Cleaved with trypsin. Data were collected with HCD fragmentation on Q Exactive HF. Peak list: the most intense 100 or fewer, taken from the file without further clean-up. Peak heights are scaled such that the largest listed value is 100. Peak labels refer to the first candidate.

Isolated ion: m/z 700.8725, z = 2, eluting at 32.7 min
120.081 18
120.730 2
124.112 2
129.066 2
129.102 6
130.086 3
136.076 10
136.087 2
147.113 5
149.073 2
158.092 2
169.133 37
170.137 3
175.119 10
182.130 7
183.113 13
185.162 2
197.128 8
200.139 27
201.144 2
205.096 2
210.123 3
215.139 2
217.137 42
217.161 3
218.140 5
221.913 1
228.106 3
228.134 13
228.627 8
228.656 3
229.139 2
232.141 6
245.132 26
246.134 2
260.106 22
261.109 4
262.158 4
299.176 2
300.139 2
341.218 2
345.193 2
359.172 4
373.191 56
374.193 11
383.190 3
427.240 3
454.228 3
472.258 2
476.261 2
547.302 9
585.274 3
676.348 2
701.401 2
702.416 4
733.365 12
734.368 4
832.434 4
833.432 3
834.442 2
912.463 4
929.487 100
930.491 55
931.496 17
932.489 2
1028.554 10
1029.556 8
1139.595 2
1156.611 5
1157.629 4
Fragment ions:
175.119 → y1 +R
232.141 → y2 +G
476.261 → y4 +MI
547.302 → y5 +A
676.348 → y6 +E
733.365 → y7 +G
832.434 → y8 +V
929.487 → y9 +P
1028.554 → y10 +V
1156.611 → y11 +Q
245.132 → b2 +IM
373.191 → b3 +Q
472.258 → b4 +V
158.092 → y1-NH3
912.463 → y9-NH3
1139.595 → y11-NH3
217.137 → a2
345.193 → a3
169.133 → int. VP-CO
197.128 → int. VP
200.139 → int. QV-CO
228.134 → int. QV
260.106 → int. MQ
359.172 → int. MQV
383.190 → int. PVGE
454.228 → int. PVGEA
170.137 → int. VP-CO M+1
201.144 → int. QV-CO M+1
218.140 → a2 M+1
229.139 → int. QV M+1
246.134 → b2 M+1
261.109 → int. MQ M+1
374.193 → b3 M+1
734.368 → y7 M+1
833.432 → y8 M+1
834.442 → y8 M+2
930.491 → y9 M+1
931.496 → y9 M+2
1029.556 → y10 M+1
Assignment: IMQVPVGEAMIGR [confident, 99%]
Formula: C60H105N17O17S2; Error: -0.8 ppm; Cleavages seen: 10 of 12; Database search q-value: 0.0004; Residues whose order the peaks leave open: I1-M2, M10-I11